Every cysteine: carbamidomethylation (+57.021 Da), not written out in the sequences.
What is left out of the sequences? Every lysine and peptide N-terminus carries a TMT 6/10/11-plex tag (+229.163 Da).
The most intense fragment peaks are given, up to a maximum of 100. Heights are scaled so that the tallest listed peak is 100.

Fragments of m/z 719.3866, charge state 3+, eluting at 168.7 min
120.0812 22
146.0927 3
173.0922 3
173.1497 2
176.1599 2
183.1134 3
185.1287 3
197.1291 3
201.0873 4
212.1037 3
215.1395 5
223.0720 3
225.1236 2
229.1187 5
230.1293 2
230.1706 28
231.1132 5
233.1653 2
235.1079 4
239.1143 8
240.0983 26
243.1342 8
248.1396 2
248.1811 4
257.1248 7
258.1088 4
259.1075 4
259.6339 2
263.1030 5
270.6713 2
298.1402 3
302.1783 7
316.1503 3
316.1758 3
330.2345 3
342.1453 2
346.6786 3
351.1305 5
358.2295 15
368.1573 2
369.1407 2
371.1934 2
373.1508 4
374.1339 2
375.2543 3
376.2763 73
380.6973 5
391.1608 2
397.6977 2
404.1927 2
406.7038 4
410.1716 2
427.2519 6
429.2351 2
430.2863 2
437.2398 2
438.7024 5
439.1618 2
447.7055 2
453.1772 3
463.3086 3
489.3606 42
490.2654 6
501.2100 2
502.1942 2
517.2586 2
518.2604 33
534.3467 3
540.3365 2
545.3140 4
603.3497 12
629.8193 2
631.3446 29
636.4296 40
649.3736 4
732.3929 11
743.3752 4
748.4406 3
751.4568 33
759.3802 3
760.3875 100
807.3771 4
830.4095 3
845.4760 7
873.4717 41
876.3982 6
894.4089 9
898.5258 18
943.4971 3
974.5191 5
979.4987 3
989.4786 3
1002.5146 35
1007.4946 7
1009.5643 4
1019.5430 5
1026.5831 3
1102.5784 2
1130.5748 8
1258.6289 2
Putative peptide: QCIELEQQFDFLK
Confidence in the match: very strong
Calculated monoisotopic mass: 2155.1389 Da | Mass error: -0.4 ppm | Explained intensity: 75% | Bond coverage: 12 of 12 | Species: Homo sapiens | Observed mass: 2155.138 Da | Order not fixed by the main ion series: none
Labelled peaks:
376.2763 → y1
489.3606 → y2
636.4296 → y3
751.4568 → y4
898.5258 → y5
1026.5831 → y6
358.2295 → b1
518.2604 → b2
631.3446 → b3
760.3875 → b4
873.4717 → b5
1002.5146 → b6
1130.5748 → b7
1258.6289 → b8
1009.5643 → y6-NH3
330.2345 → a1
490.2654 → a2
603.3497 → a3
732.3929 → a4
845.4760 → a5
974.5191 → a6
1102.5784 → a7
215.1395 → IE-CO internal
225.1236 → IE-H2O internal
235.1079 → FD-CO internal
240.0983 → EQ-H2O internal
243.1342 → IE internal
257.1248 → QQ internal
258.1088 → EQ internal
263.1030 → FD internal
371.1934 → LEQ internal
391.1608 → QFD internal
404.1927 → QQF internal
410.1716 → FDF internal
120.0812 → imm. F
230.1706 → tag ion

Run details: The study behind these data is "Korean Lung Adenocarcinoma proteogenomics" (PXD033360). Derived from Homo sapiens. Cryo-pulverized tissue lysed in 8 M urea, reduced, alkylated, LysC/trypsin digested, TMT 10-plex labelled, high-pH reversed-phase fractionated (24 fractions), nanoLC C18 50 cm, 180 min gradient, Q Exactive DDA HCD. Conditions of this sample: material: lung tissue; clinical group: never-smoker lung adenocarcinoma without EGFR or ALK alteration; extract: tryptic peptides, high-pH reversed-phase fraction, global proteome; fraction: 15. The digestion used trypsin. Spectra from Q Exactive, fragmentation method HCD.